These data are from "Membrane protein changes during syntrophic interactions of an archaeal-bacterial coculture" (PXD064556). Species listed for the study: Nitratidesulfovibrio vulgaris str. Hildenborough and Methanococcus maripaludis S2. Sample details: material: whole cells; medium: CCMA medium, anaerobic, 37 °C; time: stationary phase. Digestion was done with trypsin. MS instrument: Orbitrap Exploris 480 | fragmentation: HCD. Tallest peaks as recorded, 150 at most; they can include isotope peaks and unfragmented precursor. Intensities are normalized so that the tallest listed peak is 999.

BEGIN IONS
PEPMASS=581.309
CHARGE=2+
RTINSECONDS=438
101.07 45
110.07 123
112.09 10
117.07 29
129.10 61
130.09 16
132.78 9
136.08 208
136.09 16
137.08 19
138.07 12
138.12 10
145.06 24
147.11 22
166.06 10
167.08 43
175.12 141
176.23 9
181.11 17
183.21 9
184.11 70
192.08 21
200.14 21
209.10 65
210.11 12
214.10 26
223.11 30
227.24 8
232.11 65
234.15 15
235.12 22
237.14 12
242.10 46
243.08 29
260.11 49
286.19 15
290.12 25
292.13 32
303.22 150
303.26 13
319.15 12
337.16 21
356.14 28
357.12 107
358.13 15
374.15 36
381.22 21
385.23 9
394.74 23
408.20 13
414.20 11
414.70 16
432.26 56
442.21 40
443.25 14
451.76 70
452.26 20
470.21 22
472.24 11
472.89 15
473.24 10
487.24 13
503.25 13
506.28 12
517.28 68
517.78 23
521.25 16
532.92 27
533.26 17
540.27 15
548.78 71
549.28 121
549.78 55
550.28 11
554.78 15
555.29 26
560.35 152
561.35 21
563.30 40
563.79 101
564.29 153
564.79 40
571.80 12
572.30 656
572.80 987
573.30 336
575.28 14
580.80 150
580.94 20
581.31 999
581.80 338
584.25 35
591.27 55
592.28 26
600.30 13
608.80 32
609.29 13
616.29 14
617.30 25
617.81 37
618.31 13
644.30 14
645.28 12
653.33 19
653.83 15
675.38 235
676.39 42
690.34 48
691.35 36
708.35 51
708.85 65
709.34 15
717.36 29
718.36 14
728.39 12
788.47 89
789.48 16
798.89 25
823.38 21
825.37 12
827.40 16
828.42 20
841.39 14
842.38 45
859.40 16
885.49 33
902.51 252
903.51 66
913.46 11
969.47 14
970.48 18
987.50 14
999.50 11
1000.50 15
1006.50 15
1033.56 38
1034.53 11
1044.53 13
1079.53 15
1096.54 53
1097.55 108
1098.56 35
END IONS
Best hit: QMNIDKEKR (high, 99%)
Mods: none
Elemental formula: C47H84N16O16S
Calculated monoisotopic mass: 1160.5972 Da
Explained intensity: 60%
Backbone bonds with an ion: 8 of 8
Protein: CBS domain-containing protein (MMP1016, Q6LYH5)
Protein positions: 379-387
Species: Methanococcus maripaludis
Order taken from the database: none
Identified fragments:
- a1+, 101.07
- Imm-R-NH3, 112.09
- y1+, 175.12
- a2+, 232.11
- b2-H2O+, 242.10
- b2-NH3+, 243.08
- b2+, 260.11
- y2-NH3+, 286.19
- y2+, 303.22
- b3-H2O+, 356.14
- b3-NH3+, 357.12
- b3-NH3+ isotope, 358.13
- b3+, 374.15
- y6++, 394.74
- y3+, 432.26
- y7-NH3++, 443.25
- y7++, 451.76
- y7++ isotope, 452.26
- b4-NH3+, 470.21
- b4+, 487.24
- y8++, 517.28
- y8++ isotope, 517.78
- y4+, 560.35
- y4+ isotope, 561.35
- parent-H2O++, 572.30
- parent-NH3++, 572.80
- parent-NH3++ isotope, 573.30
- parent++, 581.31
- b5-H2O+, 584.25
- y5+, 675.38
- y5+ isotope, 676.39
- y6+, 788.47
- b7-H2O+, 841.39
- b7-NH3+, 842.38
- b7+, 859.40
- y7-NH3+, 885.49
- y7+, 902.51
- y7+ isotope, 903.51
- b8-NH3+, 970.48
- b8+, 987.50
- y8+, 1033.56